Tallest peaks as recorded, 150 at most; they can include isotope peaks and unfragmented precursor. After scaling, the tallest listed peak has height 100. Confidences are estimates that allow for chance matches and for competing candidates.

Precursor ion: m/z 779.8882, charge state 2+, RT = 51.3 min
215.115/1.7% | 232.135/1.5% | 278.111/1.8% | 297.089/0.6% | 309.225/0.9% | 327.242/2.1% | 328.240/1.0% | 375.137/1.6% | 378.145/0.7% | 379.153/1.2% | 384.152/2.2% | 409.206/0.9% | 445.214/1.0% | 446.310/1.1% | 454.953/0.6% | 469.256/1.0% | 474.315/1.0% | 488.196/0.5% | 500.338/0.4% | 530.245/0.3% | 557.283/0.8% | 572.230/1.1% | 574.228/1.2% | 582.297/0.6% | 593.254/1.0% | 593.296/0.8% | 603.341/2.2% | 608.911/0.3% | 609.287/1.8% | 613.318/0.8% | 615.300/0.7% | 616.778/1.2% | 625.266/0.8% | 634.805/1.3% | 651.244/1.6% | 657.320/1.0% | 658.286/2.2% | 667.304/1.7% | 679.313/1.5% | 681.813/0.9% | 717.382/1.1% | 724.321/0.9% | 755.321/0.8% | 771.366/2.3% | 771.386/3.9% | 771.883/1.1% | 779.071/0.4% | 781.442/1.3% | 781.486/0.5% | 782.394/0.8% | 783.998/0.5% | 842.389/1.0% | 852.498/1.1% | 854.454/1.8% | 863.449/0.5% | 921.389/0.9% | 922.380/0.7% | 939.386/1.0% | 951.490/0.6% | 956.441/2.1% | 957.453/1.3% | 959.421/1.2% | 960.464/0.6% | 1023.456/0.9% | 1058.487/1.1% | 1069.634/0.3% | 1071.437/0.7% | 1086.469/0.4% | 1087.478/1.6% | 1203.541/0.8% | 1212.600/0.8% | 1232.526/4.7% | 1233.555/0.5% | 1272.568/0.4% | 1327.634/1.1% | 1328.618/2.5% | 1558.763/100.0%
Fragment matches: 679.31 (y6+), 842.39 (y7+), 956.44 (y8+), 1232.53 (y10+), 616.78 (y10++), 327.24 (b3+), 474.32 (b4+), 603.34 (b5+), 717.38 (b6+), 951.49 (b8+), 1212.60 (b10+), 1327.63 (b11+), 215.12 (y2-NH3+), 939.39 (y8-NH3+), 309.23 (b3-H2O+), 446.31 (a4+), 771.37 (p-NH3++), 1558.76 (p+)
Proposed sequence: KVVFENYANFDGR, fairly high, 90%
Modifications: none; Monoisotopic mass: 1557.7576 Da; Mass error: +2.7 ppm; Bonds covered: 8 of 12; Protein's organism: Flavobacterium johnsoniae; Order not fixed by the main ion series: K1-V3, N9-F10, G12-R13

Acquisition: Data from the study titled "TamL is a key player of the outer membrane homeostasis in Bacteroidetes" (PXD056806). This sample is of Flavobacterium johnsoniae origin. Sample conditions: medium: CYE medium. Cleavage enzyme: trypsin. Instrument | timsTOF Pro.